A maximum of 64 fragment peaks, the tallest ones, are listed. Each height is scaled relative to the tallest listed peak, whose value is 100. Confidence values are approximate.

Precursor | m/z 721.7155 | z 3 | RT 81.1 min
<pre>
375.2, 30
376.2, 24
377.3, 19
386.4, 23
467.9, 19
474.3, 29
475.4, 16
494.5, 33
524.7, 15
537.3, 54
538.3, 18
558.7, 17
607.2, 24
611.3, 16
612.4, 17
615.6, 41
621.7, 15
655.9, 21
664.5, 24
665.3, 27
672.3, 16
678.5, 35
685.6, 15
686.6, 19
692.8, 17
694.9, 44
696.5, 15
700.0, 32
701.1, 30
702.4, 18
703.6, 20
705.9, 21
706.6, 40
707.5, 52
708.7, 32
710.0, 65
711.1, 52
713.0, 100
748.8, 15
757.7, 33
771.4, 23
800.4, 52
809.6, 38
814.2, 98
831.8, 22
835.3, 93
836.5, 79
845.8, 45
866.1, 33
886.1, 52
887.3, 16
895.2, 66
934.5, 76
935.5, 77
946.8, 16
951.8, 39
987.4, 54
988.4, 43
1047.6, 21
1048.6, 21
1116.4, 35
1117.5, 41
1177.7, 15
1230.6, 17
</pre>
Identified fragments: y(3) (375.2) | y(4) (474.3) | y(5) (611.3) | y(6) (771.4) | y(8) (987.4) | y(8)++ (494.5) | y(9) (1116.4) | y(9)++ (558.7) | y(10)++ (615.6) | y(11)++ (665.3) | y(15)++ (886.1) | b(3) (607.2) | b(5) (835.3) | b(6) (934.5) | b(7) (1047.6) | b(12)++ (845.8) | b(13)++ (895.2) | b(14)++ (951.8) | y(11)-H2O++ (655.9) | b(4)-H2O (702.4) | y(8) isotope (988.4)
Leading candidate: (tmt)-YLTLDVLETDC(cam)HVLSR
Confidence: 99%
PTMs: a TMT 6/10/11-plex tag on the N-terminus and carbamidomethylation on C11
Chemical formula: C92[13C]4H156N23[15N]O30S
Precursor mass error: +0.1 ppm
Backbone bonds with an ion: 11 of 15
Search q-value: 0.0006
Protein: Fetuin-B (Fetub, Q9QXC1)
Residues: 86-101
Protein's organism: Mus musculus
Observed mass: 2162.125 Da
Specificity: one end was not made by the enzyme
Order taken from the database: L2-T3, L4-D5, T9-D10, S15-R16

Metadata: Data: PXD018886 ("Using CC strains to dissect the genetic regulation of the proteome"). The sample was taken from Mus musculus. Experimental condition: material: liver; strain: Collaborative Cross inbred strains (mixed); mixed: 10 Collaborative Cross mice of both sexes plus pooled reference channel. Digestion: trypsin. Recorded with CID fragmentation (instrument: Orbitrap Fusion Lumos). Fragment tolerance: 0.5 m/z.